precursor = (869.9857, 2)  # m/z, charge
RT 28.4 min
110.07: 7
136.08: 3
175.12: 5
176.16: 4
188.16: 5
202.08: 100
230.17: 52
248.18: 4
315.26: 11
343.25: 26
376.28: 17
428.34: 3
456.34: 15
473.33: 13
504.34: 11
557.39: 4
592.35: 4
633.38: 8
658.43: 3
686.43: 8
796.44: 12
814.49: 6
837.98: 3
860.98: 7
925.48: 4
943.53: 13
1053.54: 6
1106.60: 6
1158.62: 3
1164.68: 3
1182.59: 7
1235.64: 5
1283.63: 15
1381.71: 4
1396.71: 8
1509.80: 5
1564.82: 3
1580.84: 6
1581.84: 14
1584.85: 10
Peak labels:
376.28  y1 +K(+229.16)
504.34  y2 +Q
633.38  y3 +E
796.44  y4 +Y
925.48  y5 +E
1053.54  y6 +Q
1182.59  y7 +E
1283.63  y8 +T
1396.71  y9 +I
343.25  b1 +(+229.16)-L
456.34  b2 +I
557.39  b3 +T
686.43  b4 +E
814.49  b5 +Q
943.53  b6 +E
1106.60  b7 +Y
1235.64  b8 +E
315.26  a1
428.34  a2
658.43  a4
860.98  parent-18^2
136.08  imm. Y
230.17  whole tag
Call: (+229.16)-LITEQEYEQK(+229.16)
Confidence in the match: firm
Calculated mass: 1737.9555 Da | Precursor error: +0.8 ppm | Share of listed intensity explained: 56% | Backbone bonds with an ion: 9 of 9 | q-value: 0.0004 | Neutral mass: 1737.957 Da | Peptide ends: one end was not made by the enzyme | Residues whose order the peaks leave open: none

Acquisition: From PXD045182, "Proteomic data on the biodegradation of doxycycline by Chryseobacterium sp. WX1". The sample under study is from Chryseobacterium sp. P567. Conditions of this sample: strain: WX1; material: cells; time: 24 h; medium: doxycycline degradation medium. Digestion: trypsin. Precursors were fragmented using HCD; instrument: Orbitrap Exploris 480.